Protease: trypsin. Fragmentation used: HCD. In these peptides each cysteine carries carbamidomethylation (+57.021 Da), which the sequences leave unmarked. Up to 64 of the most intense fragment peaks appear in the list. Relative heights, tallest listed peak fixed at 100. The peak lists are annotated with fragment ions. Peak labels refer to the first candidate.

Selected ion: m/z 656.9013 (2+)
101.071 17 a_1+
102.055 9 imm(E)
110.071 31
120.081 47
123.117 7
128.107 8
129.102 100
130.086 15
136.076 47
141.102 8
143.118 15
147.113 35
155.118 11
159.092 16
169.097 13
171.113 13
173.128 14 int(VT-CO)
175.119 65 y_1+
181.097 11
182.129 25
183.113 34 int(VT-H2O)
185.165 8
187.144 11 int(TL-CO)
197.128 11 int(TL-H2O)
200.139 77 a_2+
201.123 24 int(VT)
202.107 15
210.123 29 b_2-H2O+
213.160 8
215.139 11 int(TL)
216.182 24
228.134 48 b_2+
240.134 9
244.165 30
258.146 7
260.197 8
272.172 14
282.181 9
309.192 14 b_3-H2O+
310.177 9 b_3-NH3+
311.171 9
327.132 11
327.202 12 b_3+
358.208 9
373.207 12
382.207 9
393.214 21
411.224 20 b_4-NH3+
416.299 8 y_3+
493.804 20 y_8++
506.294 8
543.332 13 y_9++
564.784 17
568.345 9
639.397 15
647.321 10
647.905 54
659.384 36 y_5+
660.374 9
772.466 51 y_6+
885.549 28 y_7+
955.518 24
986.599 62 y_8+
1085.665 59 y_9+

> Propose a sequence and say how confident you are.
QVVTLLNELKR (99%)

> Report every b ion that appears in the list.
b2 and b3.

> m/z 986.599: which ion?
m/z 986.599 is identified as y_8+, representing the last 8 residues (TLLNELKR), charge 1+.

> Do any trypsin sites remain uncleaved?
Number missed: 1, directly after K10.